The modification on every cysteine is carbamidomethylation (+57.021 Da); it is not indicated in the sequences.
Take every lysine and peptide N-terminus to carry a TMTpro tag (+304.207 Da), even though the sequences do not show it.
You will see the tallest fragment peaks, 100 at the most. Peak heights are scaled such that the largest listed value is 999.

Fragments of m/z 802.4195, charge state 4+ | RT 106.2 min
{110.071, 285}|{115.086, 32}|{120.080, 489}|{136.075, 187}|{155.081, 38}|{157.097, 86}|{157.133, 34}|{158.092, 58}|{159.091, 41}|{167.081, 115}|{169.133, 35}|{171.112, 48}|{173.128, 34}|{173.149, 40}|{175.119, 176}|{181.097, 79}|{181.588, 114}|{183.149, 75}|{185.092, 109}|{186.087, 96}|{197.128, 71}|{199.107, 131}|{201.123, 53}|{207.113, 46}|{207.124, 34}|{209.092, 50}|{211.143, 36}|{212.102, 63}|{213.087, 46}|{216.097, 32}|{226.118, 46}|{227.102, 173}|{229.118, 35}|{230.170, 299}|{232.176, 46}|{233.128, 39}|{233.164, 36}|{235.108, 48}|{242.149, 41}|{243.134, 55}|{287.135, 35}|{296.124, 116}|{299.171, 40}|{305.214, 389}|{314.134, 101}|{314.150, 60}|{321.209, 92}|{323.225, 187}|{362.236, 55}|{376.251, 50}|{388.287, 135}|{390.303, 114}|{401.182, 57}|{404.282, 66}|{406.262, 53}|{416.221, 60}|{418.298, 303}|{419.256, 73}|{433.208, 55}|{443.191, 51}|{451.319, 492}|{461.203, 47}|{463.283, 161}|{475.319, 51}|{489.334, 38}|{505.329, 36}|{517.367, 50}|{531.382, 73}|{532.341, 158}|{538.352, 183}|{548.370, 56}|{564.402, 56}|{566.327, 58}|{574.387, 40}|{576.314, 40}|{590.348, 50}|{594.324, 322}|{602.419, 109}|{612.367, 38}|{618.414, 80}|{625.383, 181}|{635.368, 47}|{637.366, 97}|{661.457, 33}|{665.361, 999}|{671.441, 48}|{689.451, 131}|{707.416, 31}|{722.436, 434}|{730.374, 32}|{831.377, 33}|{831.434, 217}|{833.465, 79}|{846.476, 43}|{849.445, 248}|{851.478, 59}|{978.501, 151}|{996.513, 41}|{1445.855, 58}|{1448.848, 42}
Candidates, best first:
- GTMAPSFSSAAGQLATPESFIEPSSK (very likely, 90%)
PTMs: only the fixed ones; Mass error: +0.8 ppm; Cleavages seen: 11 of 25; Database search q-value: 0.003; Protein: mRNA-decapping enzyme 1A (Dcp1a, Q91YD3); Organism: Mus musculus; Observed mass: 3205.649 Da
Peak identities: 120.080 = imm(F), 287.135 = internal-SAAG, 296.124 = internal-PES-H2O, 299.171 = internal-GQL, 305.214 = cleaved tag, 314.134 = internal-PES, 362.236 = b1, 401.182 = internal-TMAP, 451.319 = y1, 461.203 = internal-PESF, 463.283 = b2, 538.352 = y2, 566.327 = a3, 576.314 = b3-H2O, 594.324 = b3, 625.383 = y3, 637.366 = a4, 665.361 = b4, 722.436 = y4, 831.434 = b6-H2O, 833.465 = y5-H2O, 849.445 = b6, 851.478 = y5, 978.501 = b7-H2O, 996.513 = b7

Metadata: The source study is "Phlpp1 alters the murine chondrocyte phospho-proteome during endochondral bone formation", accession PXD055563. The material is from Mus musculus. Conditions of this sample: material: chondrocytes; extract: total protein (unenriched); fraction: 06. The protease here was trypsin. The peptides were measured on Orbitrap Fusion Lumos.